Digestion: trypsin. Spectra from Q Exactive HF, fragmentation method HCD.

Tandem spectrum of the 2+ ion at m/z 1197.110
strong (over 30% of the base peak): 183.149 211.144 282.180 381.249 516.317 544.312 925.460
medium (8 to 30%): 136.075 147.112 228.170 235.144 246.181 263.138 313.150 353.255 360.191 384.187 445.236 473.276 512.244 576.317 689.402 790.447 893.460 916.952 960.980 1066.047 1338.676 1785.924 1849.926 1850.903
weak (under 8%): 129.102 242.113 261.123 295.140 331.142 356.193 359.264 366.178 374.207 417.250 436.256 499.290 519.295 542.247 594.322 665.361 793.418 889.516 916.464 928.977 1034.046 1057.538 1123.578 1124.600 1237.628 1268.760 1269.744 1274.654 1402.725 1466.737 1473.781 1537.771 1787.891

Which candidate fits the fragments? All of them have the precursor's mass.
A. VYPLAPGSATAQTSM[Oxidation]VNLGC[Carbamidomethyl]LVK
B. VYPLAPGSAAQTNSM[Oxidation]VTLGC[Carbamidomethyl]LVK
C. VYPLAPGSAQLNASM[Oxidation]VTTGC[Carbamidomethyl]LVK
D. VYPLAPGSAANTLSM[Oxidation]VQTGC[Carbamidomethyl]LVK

It's B: VYPLAPGSAAQTNSM[Oxidation]VTLGC[Carbamidomethyl]LVK.

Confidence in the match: confident, 99%
Annotated peaks:
129.10  y1-18
136.08  imm(Y)
147.11  y1
183.15  int. PL-28
211.14  int. PL
228.17  y2-18
235.14  a2
242.11  int. PGS
246.18  y2
261.12  int. YP
263.14  b2
282.18  int. PLA
313.15  int. APGS
331.14  int. LGC[Carbamidomethyl]
359.26  y3
360.19  b3
374.21  int. YPL
384.19  int. PGSAA
436.26  int. PLAPG
473.28  b4
512.24  int. PGSAAQ
516.32  a5
519.30  y4
544.31  b5
576.32  y5
689.40  y6
790.45  y7
889.52  y8
893.46  y18-64(2+)
916.95  y18-17(2+)
925.46  y18(2+)
928.98  y19-64(2+)
960.98  y19(2+)
1034.05  y21-64(2+)
1057.54  y21-17(2+)
1066.05  y21(2+)
1123.58  y10
1237.63  y11
1338.68  y12
1402.73  y13-64
1466.74  y13
1537.77  y14
1785.92  y18-64
1849.93  y18